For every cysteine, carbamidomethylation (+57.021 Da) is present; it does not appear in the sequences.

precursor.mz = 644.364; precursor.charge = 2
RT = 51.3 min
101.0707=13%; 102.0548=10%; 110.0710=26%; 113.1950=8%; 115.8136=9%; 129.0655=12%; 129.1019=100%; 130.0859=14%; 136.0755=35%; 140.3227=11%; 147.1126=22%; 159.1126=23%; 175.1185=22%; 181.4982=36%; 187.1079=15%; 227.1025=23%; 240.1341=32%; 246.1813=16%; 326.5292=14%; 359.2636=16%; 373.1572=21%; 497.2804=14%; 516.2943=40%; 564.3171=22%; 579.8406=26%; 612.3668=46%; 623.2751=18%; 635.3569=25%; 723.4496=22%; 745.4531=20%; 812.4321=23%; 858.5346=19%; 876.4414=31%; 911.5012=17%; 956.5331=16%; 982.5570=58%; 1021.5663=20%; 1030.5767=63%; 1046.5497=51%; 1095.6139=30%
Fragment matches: 147.1126: y1, 246.1813: y2, 359.2636: y3, 745.4531: y7, 858.5346: y8, 1030.5767: y10, 579.8406: y11^2, 129.1019: y1-H2O, 130.0859: y1-NH3, 956.5331: y9-NH3, 240.1341: b2-H2O, 102.0548: a1, 635.3569: precursor-H2O^2
Peptide candidates:
- EKGDLSADLLVK, very high
Monoisotopic mass: 1286.7082 Da
Matched intensity: 37%
Cleavages seen: 7 of 11
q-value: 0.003
From protein: Uncharacterized protein (TGME49_230340, S8GB40)
Residues: 425-436
Protein's organism: Toxoplasma gondii
Neutral mass: 1286.713 Da
Order not fixed by the main ion series: G3-D4, S6-L9

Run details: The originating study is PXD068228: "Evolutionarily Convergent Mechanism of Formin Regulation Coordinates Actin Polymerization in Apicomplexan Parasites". Organism(s): Toxoplasma gondii ME49. Experimental condition: strain: ME49; extract: in-gel tryptic digest. The protease used was trypsin. Data were collected on Orbitrap Eclipse.